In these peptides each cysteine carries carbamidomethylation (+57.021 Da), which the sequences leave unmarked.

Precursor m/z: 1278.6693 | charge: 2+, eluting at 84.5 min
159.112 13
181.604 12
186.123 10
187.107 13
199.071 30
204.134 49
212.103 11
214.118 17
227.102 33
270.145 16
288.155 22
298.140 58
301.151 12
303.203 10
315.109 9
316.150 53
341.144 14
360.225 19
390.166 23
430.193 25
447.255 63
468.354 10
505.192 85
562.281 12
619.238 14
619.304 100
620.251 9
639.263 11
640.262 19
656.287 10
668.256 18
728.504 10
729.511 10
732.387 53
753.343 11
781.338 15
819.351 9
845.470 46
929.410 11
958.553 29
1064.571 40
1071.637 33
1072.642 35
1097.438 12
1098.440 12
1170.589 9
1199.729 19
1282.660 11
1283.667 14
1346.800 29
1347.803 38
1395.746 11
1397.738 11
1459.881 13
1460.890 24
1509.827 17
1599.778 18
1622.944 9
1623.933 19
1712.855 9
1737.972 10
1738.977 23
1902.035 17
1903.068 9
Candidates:
  [Acetyl]-SSVNPEYDYLFKLLLIGDSGVGK (prob. 99%)
PTMs: acetylation on the N-terminus | Molecular formula: C118H182N26O37 | Calculated monoisotopic mass: 2555.3159 Da | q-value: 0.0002 | Observed mass: 2555.324 Da | Order not fixed by the main ion series: S1-V3, P5-E6, G22-K23
What each peak is: y2 = 204.13 | y3 = 303.20 | y4 = 360.23 | y5 = 447.26 | y6 = 562.28 | y7 = 619.30 | y8 = 732.39 | y9 = 845.47 | y10 = 958.55 | y11 = 1071.64 | y12 = 1199.73 | y13 = 1346.80 | y14 = 1459.88 | y15 = 1622.94 | y16 = 1737.97 | b3 = 316.15 | b4 = 430.19 | b6 = 656.29 | b7 = 819.35 | b9 = 1097.44 | y2-H2O = 186.12 | y2-NH3 = 187.11 | b2-H2O = 199.07 | b3-H2O = 298.14 | b6-NH3 = 639.26 | a3 = 288.16 | internal-NP = 212.10 | internal-VN = 214.12 | internal-PE = 227.10 | internal-SVN = 301.15 | internal-NPE = 341.14 | internal-PEY = 390.17 | internal-KLLL = 468.35 | internal-PEYD = 505.19 | internal-PEYDY = 668.26 | internal-PEYDYL = 781.34 | y11 iso1 = 1072.64 | b9 iso1 = 1098.44 | y13 iso1 = 1347.80

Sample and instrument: The analysed material came from Drosophila melanogaster. Digested with trypsin. Spectra were acquired by HCD fragmentation; the instrument was Orbitrap Eclipse.